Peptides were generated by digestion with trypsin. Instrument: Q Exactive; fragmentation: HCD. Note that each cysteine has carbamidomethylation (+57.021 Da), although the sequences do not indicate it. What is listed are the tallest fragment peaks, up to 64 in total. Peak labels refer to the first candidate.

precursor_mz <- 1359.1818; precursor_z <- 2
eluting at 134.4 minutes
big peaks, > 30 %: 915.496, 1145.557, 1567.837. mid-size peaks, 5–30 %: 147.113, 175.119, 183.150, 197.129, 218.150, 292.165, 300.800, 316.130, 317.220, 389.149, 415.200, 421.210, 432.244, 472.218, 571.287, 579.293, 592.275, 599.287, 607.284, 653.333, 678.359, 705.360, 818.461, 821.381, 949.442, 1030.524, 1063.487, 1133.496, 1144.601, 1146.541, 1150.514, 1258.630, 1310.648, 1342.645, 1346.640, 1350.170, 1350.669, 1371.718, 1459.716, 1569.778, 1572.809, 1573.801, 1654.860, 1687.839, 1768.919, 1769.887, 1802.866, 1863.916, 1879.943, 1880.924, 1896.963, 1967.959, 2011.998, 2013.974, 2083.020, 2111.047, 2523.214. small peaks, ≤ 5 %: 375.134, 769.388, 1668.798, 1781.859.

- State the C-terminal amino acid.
  It is lysine (K).

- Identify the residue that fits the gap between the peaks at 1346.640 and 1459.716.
  The gap equals 113.076 and corresponds to leucine or isoleucine (L/I), which has a residue mass of 113.084.

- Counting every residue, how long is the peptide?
  23 residues long.

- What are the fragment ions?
  147.11,y1
197.13,PV internal
218.15,y2
292.17,b2
316.13,EW internal
317.22,y3
375.13,CDV internal
389.15,LCD internal
415.20,EWV internal
421.21,b3
432.24,y4
579.29,a4
592.28,y5
599.29,PILCD internal
607.28,b4
705.36,y6
821.38,b6
915.50,y8
949.44,b7
1030.52,y9
1063.49,b8
1133.50,b9-17
1145.56,y10
1150.51,b9
1258.63,y11
1346.64,b11
1350.17,parent-18^2+
1350.67,parent-17^2+
1371.72,y12
1459.72,b12
1567.84,y14
1572.81,b13
1573.80,b13 isotope
1654.86,y15
1687.84,b14
1768.92,y16
1802.87,b15
1879.94,y17-17
1896.96,y17
2012.00,y18
2111.05,y19

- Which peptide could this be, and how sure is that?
  YKEWVDQNSPVLLDDPILCDVAK, confident

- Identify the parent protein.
  Aldo-keto reductase family 1, member C13 (Akr1c12, A0A8I6AWI6), residues 224 to 246; it is shared, with other genes numbering 2.

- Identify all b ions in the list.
  b2, b3, b4, b6, b7, b8, b9, b11, b12, b13, b14 and b15.

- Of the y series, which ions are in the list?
  y1, y2, y3, y4, y5, y6, y8, y9, y10, y11, y12, y14, y15, y16, y17, y18 and y19.

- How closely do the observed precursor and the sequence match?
  The theoretical m/z is 1359.1782, which gives an error of +2.7 ppm.